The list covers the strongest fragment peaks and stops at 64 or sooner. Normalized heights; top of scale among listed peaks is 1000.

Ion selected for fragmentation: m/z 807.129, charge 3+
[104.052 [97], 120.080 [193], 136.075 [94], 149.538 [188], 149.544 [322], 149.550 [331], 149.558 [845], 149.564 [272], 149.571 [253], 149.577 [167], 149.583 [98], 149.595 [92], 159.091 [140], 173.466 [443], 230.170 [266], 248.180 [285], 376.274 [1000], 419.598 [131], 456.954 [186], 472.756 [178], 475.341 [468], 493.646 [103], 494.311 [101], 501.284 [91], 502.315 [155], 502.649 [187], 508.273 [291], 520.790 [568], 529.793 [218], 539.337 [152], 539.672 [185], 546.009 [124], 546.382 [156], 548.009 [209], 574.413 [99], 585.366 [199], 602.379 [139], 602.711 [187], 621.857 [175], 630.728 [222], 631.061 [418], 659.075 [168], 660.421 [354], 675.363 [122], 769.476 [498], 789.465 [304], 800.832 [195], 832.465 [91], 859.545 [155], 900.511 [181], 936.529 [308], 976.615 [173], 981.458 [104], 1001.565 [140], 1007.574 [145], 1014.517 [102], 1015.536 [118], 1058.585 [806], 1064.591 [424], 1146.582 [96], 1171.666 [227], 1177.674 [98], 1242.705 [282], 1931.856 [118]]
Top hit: [TMT6plex]-IGIGAQMTGLALGAFENAVK[TMT6plex] - confident
Elemental formula: C103[13C]8H185N25[15N]2O30S
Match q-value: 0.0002
Source protein: Short/branched chain specific acyl-CoA dehydrogenase, mitochondrial (CTHT_0037110, G0S7P9)
Position in protein: 296-315
Species: Chaetomium thermophilum
Order not shown by the fragments: I1-Q6
What each peak is:
* 104.052 = Imm-M
* 120.080 = Imm-F
* 230.170 = intact tag
* 376.274 = y1
* 475.341 = y2
* 546.382 = y3
* 660.421 = y4
* 769.476 = b6
* 789.465 = y5
* 900.511 = b7
* 936.529 = y6
* 1001.565 = b8
* 1007.574 = y7
* 1058.585 = b9
* 1064.591 = y8
* 1171.666 = b10
* 1177.674 = y9
* 1242.705 = b11

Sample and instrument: Sample origin: Thermochaetoides thermophila. Experimental condition: strain: CGMCC 3.17990; material: mycelium; medium: CCM medium; time: 3 days growth; temperature: 30, 50 and 55 °C mixed in one TMT set; fraction: 15. Protease for the digest: trypsin. The instrument was Q Exactive Plus, and the fragmentation method was HCD.